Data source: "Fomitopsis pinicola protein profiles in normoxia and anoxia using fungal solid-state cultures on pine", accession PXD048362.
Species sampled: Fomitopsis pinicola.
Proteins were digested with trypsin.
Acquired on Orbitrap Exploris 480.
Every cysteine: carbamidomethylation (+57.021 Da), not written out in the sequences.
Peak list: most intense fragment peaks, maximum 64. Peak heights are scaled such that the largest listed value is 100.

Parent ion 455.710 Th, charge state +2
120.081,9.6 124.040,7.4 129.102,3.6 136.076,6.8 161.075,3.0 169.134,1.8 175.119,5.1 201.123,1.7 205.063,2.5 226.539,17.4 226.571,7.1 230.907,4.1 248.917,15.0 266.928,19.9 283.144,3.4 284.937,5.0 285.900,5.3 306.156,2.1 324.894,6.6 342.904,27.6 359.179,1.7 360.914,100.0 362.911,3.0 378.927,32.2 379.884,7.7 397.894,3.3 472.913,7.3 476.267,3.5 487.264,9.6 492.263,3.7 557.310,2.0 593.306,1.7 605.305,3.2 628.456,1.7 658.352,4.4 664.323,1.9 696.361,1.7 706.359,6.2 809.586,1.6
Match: GM(+15.99)TEAVMR (confidence 0.90)
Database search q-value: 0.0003 | Order not fixed by the main ion series: G1-M2, A5-V6
Annotated peaks: 706.359 [y6], 175.119 [y1], 476.267 [y4], 605.305 [y5], 205.063 [b2], 306.156 [y2]